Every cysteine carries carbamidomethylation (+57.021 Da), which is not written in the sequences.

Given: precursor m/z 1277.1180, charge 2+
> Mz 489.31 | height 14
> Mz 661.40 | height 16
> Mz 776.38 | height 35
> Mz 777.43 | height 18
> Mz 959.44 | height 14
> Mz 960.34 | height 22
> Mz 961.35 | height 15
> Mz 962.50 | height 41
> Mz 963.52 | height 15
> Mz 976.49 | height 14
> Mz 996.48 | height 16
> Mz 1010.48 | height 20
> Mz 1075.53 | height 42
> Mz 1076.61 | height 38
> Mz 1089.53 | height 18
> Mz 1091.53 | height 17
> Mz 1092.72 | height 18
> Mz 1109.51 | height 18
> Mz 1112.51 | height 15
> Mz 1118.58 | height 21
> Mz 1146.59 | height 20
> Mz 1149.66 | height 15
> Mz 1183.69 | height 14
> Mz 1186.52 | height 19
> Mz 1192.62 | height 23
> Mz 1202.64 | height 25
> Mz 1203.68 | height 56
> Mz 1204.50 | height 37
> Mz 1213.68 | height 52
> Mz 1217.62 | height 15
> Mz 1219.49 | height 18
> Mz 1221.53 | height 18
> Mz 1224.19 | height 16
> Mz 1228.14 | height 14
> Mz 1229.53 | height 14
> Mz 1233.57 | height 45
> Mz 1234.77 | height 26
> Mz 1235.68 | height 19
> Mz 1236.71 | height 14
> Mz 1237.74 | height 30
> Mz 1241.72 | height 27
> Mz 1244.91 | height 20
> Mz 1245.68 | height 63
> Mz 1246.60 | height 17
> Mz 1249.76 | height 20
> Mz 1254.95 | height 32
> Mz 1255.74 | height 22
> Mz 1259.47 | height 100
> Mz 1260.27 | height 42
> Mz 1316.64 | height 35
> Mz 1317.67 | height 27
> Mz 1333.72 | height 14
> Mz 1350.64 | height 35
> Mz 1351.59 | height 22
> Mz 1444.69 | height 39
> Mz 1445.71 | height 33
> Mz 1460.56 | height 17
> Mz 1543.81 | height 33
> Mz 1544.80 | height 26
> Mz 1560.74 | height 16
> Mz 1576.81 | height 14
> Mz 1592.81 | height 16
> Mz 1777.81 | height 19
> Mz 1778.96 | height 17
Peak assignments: 489.31 y4; 661.40 y6 +TA; 776.38 y7 +D; 962.50 y8 +W; 1075.53 y9 +L; 1203.68 y10 +Q; 1316.64 y11 +L; 1444.69 y12 +Q; 1543.81 y13 +V; 1010.48 b8; 1109.51 b9 +V; 1237.74 b10 +Q; 1350.64 b11 +L; 1777.81 b14 +QLW; 1091.53 b9-H2O; 1333.72 b11-NH3; 777.43 y7 13C; 963.52 y8 13C; 1204.50 y10 13C; 1317.67 y11 13C; 1351.59 b11 13C; 1445.71 y12 13C; 1544.80 y13 13C; 1778.96 b14 13C
Call: TM(ox)YLEDQIVQLQLWDTAGQER
Certainty: high, 90%
Theoretical neutral mass: 2552.2217 Da
Intensity explained: 41%
Measured neutral mass: 2552.221 Da

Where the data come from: Sample details: run type: standard; material: synthetic tryptic peptide pool. Instrument and fragmentation method: Orbitrap Fusion ETD, CID. Fragments were measured at unit resolution, so match them within 0.5 m/z. No biological sample was used; the peptides were synthesised.